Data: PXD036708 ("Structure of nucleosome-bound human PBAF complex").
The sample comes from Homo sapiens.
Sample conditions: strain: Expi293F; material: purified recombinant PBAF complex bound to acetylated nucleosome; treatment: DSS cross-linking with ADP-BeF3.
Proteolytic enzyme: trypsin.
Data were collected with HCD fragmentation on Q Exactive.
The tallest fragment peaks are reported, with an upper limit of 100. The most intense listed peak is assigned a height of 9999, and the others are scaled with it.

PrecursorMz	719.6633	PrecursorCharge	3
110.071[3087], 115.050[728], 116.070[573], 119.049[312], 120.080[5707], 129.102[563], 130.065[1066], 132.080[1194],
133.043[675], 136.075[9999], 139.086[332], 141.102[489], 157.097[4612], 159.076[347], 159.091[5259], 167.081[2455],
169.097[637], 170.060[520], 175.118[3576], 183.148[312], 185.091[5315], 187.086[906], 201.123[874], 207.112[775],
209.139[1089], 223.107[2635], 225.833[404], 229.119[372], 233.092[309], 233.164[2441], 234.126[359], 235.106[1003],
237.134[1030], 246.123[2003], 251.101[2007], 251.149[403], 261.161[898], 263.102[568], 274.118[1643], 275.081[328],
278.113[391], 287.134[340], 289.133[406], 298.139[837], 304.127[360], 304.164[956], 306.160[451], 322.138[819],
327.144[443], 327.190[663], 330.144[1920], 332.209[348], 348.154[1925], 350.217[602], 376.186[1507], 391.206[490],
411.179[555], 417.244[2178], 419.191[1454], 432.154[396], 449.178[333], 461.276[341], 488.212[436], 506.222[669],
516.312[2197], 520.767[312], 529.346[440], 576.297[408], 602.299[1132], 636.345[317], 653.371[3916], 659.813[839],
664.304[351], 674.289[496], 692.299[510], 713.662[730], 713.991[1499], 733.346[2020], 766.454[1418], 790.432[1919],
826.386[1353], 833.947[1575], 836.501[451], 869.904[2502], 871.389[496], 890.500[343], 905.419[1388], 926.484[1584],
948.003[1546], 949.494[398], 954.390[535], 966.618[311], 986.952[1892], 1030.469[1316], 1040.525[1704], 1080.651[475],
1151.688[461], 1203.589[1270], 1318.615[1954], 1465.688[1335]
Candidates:
* PSYASWFDYNC[Carbamidomethyl]IHVIER (prob. 99%)
Modifications: carbamidomethylation on C11 | Chemical formula: C99H137N25O28S | Error: -4.9 ppm | Bond coverage: 16 of 16 | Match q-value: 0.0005 | Species: Homo sapiens | Measured neutral mass: 2155.968 Da | Specificity: one end was not made by the enzyme | Order not shown by the fragments: none
Peak assignments: 136.075: imm(Y), 120.080: imm(F), 185.091: b2, 159.091: imm(W), 157.097: a2, 653.371: y5, 175.118: y1, 110.071: imm(H), 223.107: internal SY-CO, 869.904: y13(2+), 167.081: b2-H2O, 516.312: y4, 417.244: y3, 733.346: y11(2+), 251.101: internal SY, 246.123: internal SW-CO, 1318.615: y10, 348.154: b3, 330.144: b3-H2O, 986.952: y15(2+), 1040.525: y8, 274.118: internal SW, 926.484: y7, 713.991: precursor-NH3(3+), 419.191: b4, 766.454: y6, 905.419: y14(2+), 826.386: y12(2+), 1465.688: y11, 1030.469: y16(2+), 1203.589: y9, 602.299: y9(2+), 209.139: internal HV-CO, 237.134: internal HV, 235.106: internal YA, 304.164: y2, 659.813: y10(2+), 322.138: internal SYA, 207.112: internal YA-CO, 713.662: precursor-H2O(3+), 133.043: imm(C(cam)), 506.222: b5, 327.190: y5(2+), 350.217: internal IHV, 263.102: internal FD, 411.179: internal C[Carbamidomethyl]IH, 954.390: b8, 692.299: b6, 674.289: b6-H2O, 488.212: b5-H2O, 251.149: internal IH, 278.113: internal YN, 304.127: internal SYA-H2O, 664.304: a6, 159.076: internal AS, 287.134: y2-NH3, 449.178: internal WFD, 275.081: internal NC[Carbamidomethyl], 636.345: y5-NH3, 520.767: y8(2+), 233.092: internal SY-H2O